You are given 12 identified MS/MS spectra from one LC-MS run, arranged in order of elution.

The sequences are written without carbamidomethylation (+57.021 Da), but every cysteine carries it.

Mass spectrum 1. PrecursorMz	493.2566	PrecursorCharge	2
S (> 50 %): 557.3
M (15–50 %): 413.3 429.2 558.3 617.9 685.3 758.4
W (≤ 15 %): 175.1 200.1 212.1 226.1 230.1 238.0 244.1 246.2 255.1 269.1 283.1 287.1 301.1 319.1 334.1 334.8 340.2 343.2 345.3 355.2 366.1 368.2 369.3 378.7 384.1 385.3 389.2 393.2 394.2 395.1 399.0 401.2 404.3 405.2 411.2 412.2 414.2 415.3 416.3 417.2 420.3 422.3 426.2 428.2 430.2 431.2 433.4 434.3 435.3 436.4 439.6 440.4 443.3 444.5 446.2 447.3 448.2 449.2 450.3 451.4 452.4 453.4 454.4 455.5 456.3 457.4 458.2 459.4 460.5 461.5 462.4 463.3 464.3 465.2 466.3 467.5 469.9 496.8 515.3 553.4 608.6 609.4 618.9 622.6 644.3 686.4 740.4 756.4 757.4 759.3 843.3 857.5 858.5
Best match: AASAQPDVAR
Chance of being right: 99%
Other candidates: none
Ions assigned: [(557.3, "y5"), (429.2, "b5"), (558.3, "y5 M+1"), (413.3, "y8-H2O^2"), (685.3, "y6"), (422.3, "y8^2"), (411.2, "b5-H2O"), (283.1, "b4-H2O"), (686.4, "y6 M+1"), (756.4, "y7"), (430.2, "b5 M+1"), (301.1, "b4"), (246.2, "y2"), (230.1, "b3"), (212.1, "b3-H2O"), (175.1, "y1"), (345.3, "y3"), (757.4, "y7 M+1")]

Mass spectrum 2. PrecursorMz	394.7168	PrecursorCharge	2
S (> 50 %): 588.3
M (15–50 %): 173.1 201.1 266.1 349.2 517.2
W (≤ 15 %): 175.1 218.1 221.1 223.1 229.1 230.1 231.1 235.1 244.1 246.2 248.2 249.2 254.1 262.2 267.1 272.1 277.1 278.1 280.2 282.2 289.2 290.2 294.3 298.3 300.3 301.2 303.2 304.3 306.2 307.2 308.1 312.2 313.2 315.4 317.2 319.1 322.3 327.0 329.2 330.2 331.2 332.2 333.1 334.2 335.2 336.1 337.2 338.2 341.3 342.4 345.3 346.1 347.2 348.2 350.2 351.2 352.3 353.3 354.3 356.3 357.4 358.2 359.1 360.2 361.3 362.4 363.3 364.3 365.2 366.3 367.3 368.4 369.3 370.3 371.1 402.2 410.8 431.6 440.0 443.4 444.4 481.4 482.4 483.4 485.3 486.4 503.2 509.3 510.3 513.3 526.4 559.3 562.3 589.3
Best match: SLADVQR
Chance of being right: 95%
Other candidates: none
Ions assigned: [(588.3, "y5"), (173.1, "a2"), (201.1, "b2"), (517.2, "y4"), (272.1, "b3"), (589.3, "y5 M+1"), (402.2, "y3"), (303.2, "y2"), (175.1, "y1"), (244.1, "a3")]

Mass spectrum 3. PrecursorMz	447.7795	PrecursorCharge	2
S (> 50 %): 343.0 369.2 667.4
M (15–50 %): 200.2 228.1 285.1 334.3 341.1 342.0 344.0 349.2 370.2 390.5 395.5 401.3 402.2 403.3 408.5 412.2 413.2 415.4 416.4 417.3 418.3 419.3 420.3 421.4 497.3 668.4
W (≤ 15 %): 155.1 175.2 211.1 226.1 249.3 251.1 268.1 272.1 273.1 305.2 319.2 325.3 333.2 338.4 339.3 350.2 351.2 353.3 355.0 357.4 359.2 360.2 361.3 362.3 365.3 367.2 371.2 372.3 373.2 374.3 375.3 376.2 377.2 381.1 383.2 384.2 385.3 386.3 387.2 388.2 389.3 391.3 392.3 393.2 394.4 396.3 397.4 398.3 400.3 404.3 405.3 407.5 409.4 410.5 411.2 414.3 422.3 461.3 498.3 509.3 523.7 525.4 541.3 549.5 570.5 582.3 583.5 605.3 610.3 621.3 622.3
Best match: NIGIKPPR
Chance of being right: 99%
Other candidates: none
Ions assigned: [(667.4, "y6"), (369.2, "y3"), (334.3, "y6^2"), (497.3, "y4"), (200.2, "a2"), (668.4, "y6 M+1"), (285.1, "b3"), (228.1, "b2"), (370.2, "y3 M+1"), (398.3, "b4"), (498.3, "y4 M+1"), (175.2, "y1"), (610.3, "y5"), (268.1, "b3-NH3"), (272.1, "y2"), (509.3, "b5-NH3"), (381.1, "b4-NH3"), (605.3, "b6-H2O"), (211.1, "b2-NH3")]

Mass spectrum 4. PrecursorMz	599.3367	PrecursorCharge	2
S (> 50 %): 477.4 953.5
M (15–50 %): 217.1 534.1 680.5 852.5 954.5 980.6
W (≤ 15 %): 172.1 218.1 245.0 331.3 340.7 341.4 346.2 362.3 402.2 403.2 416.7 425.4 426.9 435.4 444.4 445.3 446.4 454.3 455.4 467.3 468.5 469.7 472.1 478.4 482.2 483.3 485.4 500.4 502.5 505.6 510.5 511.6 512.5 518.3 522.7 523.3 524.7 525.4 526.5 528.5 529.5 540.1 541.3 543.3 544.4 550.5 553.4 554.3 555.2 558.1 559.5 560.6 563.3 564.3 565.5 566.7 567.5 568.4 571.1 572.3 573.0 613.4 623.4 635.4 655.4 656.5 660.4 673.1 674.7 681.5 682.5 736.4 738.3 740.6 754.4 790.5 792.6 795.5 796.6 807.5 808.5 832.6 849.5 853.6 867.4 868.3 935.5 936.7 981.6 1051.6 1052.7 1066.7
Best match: MITGDHVLIAK
Chance of being right: 99%
Other candidates: none
Ions assigned: [(477.4, "y9^2"), (953.5, "y9"), (954.5, "y9 M+1"), (217.1, "a2"), (852.5, "y8"), (980.6, "b9"), (680.5, "y6"), (534.1, "y10^2"), (468.5, "y9-H2O^2"), (543.3, "y5"), (1051.6, "b10"), (444.4, "y4"), (795.5, "y7"), (867.4, "b8"), (754.4, "b7"), (245.0, "b2"), (736.4, "b7-H2O"), (935.5, "y9-H2O"), (1052.7, "b10 M+1"), (981.6, "b9 M+1"), (853.6, "y8 M+1"), (796.6, "y7 M+1"), (544.4, "y5 M+1"), (681.5, "y6 M+1"), (331.3, "y3"), (346.2, "b3"), (936.7, "y9-H2O M+1"), (1066.7, "y10"), (445.3, "y4 M+1"), (868.3, "b8 M+1")]

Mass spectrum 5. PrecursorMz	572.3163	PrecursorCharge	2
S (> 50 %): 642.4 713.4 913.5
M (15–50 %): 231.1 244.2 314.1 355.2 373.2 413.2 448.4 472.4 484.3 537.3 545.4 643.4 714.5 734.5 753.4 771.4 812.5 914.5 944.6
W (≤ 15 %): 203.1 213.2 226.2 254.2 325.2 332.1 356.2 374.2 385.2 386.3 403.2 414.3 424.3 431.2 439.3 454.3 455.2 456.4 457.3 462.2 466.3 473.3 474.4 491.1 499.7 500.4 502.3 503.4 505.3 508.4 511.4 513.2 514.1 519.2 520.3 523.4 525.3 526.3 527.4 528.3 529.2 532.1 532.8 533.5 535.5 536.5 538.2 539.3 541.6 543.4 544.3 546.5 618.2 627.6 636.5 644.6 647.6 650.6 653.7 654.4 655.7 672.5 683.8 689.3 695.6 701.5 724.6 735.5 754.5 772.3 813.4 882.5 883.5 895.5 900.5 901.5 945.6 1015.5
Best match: TETVAAVVEPK
Chance of being right: 98%
Other candidates: none
Ions assigned: [(713.4, "y7"), (913.5, "y9"), (642.4, "y6"), (448.4, "y9-H2O^2"), (355.2, "y3-H2O"), (914.5, "y9 M+1"), (472.4, "y4"), (714.5, "y7 M+1"), (231.1, "b2"), (812.5, "y8"), (373.2, "y3"), (244.2, "y2"), (413.2, "b4-H2O"), (753.4, "b8-H2O"), (771.4, "b8"), (643.4, "y6 M+1"), (484.3, "b5-H2O"), (314.1, "b3-H2O"), (813.4, "y8 M+1"), (882.5, "b9-H2O"), (332.1, "b3"), (654.4, "b7-H2O"), (502.3, "b5"), (772.3, "b8 M+1"), (473.3, "y4 M+1"), (203.1, "a2"), (431.2, "b4"), (900.5, "b9"), (754.5, "b8-H2O M+1"), (414.3, "b4-H2O M+1"), (895.5, "y9-H2O"), (374.2, "y3 M+1"), (454.3, "y4-H2O"), (226.2, "y2-H2O"), (403.2, "a4"), (883.5, "b9-H2O M+1"), (901.5, "b9 M+1")]

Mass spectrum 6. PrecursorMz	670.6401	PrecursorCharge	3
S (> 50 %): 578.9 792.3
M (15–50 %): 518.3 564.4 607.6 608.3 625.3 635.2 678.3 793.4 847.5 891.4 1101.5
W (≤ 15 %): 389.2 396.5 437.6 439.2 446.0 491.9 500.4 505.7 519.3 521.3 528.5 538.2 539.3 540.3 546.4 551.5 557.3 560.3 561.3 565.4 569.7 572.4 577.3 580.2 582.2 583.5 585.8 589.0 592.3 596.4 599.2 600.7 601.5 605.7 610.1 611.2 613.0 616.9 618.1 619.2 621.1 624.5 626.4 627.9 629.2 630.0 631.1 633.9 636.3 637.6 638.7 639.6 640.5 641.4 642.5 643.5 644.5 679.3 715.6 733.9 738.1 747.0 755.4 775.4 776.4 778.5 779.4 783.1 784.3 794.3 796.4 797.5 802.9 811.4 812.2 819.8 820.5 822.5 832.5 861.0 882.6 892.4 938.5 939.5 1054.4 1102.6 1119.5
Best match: ENKPIVDCYVNCEVDR
Chance of being right: 99%
Other candidates: none
Ions assigned: [(792.3, "y6"), (891.4, "y7"), (793.4, "y6 M+1"), (678.3, "y5"), (518.3, "y4"), (1101.5, "b9-H2O"), (1119.5, "b9"), (389.2, "y3"), (938.5, "b8-H2O"), (1102.6, "b9-H2O M+1"), (892.4, "y7 M+1"), (796.4, "b7"), (939.5, "b8-H2O M+1"), (861.0, "b14^2"), (679.3, "y5 M+1"), (819.8, "y13^2"), (747.0, "b12^2"), (560.3, "b9^2"), (1054.4, "y8"), (582.2, "b5")]

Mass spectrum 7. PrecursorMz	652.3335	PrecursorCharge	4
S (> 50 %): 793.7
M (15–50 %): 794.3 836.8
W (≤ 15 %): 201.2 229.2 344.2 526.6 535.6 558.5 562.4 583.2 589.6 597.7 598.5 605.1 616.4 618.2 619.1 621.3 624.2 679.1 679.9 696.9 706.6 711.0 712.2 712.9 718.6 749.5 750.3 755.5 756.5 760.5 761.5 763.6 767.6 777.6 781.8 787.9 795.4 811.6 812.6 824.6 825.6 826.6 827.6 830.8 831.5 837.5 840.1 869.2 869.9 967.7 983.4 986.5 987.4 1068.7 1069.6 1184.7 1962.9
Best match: VEDQTTGEVKVPEAHCAIPEAVVK
Chance of being right: 99%
Other candidates: none
Ions assigned: [(793.7, "y22^3"), (836.8, "y23^3"), (787.9, "b22^3 or y22-NH3^3"), (712.2, "y20^3"), (755.5, "y7"), (711.0, "y13^2"), (679.1, "y19^3"), (597.7, "y11^2"), (760.5, "y14^2"), (824.6, "y15^2"), (986.5, "y9"), (229.2, "b2"), (826.6, "y8"), (583.2, "y16^3"), (756.5, "y7 M+1"), (987.4, "y9 M+1"), (827.6, "y8 M+1")]

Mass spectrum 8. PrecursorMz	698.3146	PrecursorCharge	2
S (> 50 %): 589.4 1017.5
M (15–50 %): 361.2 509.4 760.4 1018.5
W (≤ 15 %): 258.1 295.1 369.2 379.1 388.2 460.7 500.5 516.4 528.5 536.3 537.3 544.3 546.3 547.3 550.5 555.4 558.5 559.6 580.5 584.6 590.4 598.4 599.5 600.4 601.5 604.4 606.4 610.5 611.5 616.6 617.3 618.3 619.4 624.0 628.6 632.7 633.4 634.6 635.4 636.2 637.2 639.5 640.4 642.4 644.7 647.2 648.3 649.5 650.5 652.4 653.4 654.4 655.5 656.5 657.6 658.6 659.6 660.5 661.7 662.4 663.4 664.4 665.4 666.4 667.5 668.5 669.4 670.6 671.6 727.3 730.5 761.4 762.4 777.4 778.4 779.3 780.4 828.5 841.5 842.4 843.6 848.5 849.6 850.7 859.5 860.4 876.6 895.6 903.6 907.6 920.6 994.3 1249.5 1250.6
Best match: MSCPCPFQLQK
Chance of being right: 99%
Other candidates: none
Ions assigned: [(1017.5, "y8"), (589.4, "y9^2"), (1018.5, "y8 M+1"), (760.4, "y6"), (361.2, "b3-H2O"), (509.4, "y8^2"), (379.1, "b3"), (761.4, "y6 M+1"), (663.4, "y5"), (636.2, "b5"), (920.6, "y7"), (1249.5, "b10"), (516.4, "y4"), (388.2, "y3"), (1250.6, "b10 M+1"), (637.2, "b5 M+1")]

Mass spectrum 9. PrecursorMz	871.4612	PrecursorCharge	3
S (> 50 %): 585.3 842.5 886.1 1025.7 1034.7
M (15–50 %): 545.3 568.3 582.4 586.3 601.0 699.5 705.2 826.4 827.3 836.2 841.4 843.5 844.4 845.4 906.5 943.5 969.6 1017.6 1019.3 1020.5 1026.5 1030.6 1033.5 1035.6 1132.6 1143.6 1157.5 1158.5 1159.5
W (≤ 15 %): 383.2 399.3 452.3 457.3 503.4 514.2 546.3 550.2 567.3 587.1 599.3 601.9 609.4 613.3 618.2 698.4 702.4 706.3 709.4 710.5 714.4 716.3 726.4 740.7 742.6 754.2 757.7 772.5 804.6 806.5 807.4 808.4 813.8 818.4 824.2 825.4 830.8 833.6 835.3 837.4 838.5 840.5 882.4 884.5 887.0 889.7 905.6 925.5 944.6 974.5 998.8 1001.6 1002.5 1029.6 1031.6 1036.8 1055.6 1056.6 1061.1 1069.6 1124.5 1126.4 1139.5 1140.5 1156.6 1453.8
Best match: [Acetyl]-MLAVNKPMAATQEEITPTVPVTTK
Chance of being right: 90%
Other candidates: none
Ions assigned: [(842.5, "y8"), (1025.7, "b19-H2O^2"), (886.1, "b16^2"), (1034.7, "b19^2"), (545.3, "y5"), (943.5, "y9"), (705.2, "b13-H2O^2"), (1132.6, "b21^2"), (699.5, "b6"), (1056.6, "y10"), (1069.6, "b10 or y20-H2O^2"), (772.5, "y14^2"), (925.5, "y9-H2O or b17-H2O^2"), (944.6, "y9 M+1"), (546.3, "y5 M+1"), (457.3, "b4"), (714.4, "b13^2")]

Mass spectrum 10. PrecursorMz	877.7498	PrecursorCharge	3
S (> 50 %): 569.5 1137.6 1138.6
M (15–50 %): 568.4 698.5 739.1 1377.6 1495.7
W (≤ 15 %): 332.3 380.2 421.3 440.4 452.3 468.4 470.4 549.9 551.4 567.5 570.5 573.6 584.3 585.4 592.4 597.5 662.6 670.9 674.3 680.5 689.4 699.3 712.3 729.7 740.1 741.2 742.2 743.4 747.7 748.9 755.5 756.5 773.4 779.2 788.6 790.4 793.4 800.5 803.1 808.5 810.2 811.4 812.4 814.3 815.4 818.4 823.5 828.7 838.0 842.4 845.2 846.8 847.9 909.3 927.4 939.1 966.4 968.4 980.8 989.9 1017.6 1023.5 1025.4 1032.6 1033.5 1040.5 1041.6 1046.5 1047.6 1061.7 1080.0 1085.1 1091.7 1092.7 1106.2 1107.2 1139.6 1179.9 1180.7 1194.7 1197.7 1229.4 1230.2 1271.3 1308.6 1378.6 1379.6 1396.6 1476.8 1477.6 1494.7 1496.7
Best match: QGVALVSCCAFDSVPGDLGNYFVR
Chance of being right: 99%
Other candidates: none
Ions assigned: [(1137.6, "y10"), (569.5, "y10^2"), (739.1, "b14-H2O^2"), (568.4, "b6"), (698.5, "b13^2 or y5"), (1495.7, "b14 M+1"), (1377.6, "b13-H2O"), (1494.7, "b14"), (689.4, "b13-H2O^2"), (1378.6, "b13-H2O M+1"), (755.5, "y6"), (1046.5, "b10"), (597.5, "b11^2"), (1032.6, "y18^2"), (756.5, "y6 M+1"), (1040.5, "y9"), (1047.6, "b10 M+1"), (793.4, "y14^2"), (584.3, "y4"), (1308.6, "b12"), (421.3, "y3"), (551.4, "b6-NH3"), (452.3, "b5-NH3"), (1041.6, "y9 M+1")]

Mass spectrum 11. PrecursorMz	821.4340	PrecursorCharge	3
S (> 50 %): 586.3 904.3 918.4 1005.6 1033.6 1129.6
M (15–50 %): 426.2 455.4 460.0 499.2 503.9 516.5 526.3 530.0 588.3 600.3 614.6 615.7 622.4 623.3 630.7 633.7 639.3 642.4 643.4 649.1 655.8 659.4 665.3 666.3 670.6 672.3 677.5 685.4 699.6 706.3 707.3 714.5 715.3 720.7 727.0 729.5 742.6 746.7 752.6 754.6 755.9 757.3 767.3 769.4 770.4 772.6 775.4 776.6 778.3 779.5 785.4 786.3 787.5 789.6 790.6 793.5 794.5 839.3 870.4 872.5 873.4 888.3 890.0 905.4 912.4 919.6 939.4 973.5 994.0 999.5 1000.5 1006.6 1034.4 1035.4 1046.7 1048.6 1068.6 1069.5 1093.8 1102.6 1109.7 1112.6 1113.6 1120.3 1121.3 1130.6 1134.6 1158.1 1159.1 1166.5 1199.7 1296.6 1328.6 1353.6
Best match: NIGQLLFGDQLEESPYEVAVLK
Chance of being right: 90%
Other candidates: none
Ions assigned: [(918.4, "y8"), (1005.6, "y9"), (772.6, "b14^2"), (912.4, "y16^2"), (639.3, "b6"), (665.3, "b12^2"), (769.4, "b7-NH3"), (786.3, "b7"), (919.6, "y8 M+1"), (1199.7, "b11"), (1134.6, "y10"), (526.3, "b5"), (1006.6, "y9 M+1"), (600.3, "b11^2"), (1328.6, "b12"), (770.4, "b7-NH3 M+1"), (729.5, "b13^2"), (787.5, "b7 M+1")]

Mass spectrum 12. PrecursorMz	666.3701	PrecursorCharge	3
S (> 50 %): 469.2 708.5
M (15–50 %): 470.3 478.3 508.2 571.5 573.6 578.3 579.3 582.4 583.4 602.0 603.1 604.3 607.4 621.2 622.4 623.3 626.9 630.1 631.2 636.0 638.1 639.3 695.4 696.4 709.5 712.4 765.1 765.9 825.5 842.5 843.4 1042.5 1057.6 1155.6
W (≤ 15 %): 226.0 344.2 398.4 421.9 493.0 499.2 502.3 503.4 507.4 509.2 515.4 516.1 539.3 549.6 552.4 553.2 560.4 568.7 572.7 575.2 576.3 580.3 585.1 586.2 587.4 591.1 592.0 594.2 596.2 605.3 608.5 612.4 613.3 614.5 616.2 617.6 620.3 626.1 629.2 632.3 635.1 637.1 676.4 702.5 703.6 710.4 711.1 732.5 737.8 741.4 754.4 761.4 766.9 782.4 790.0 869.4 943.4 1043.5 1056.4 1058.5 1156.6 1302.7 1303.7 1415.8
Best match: ALQDALESDVIFILPQPK
Chance of being right: 99%
Other candidates: none
Ions assigned: [(469.2, "y4"), (708.5, "b13^2"), (765.1, "b14^2"), (582.4, "y5"), (842.5, "y7"), (695.4, "y6"), (1155.6, "b11"), (470.3, "y4 M+1"), (1042.5, "b10"), (478.3, "y8^2"), (578.3, "b11^2"), (583.4, "y5 M+1"), (843.4, "y7 M+1"), (1156.6, "b11 M+1"), (612.4, "b6"), (1302.7, "b12"), (1043.5, "b10 M+1"), (1415.8, "b13"), (1303.7, "b12 M+1"), (421.9, "y7^2"), (943.4, "b9"), (499.2, "b5")]

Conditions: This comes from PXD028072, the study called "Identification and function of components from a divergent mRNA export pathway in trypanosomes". The material is from Trypanosoma cruzi Dm28c. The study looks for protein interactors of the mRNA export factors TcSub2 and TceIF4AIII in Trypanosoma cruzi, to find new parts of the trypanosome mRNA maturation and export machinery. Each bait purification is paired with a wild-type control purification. Conditions of this sample: strain: Dm28c; genotype: wild type. The peptides result from digestion with trypsin. Instrument = LTQ Orbitrap XL ETD. Fragment masses are of low resolution, good to about 0.5 m/z.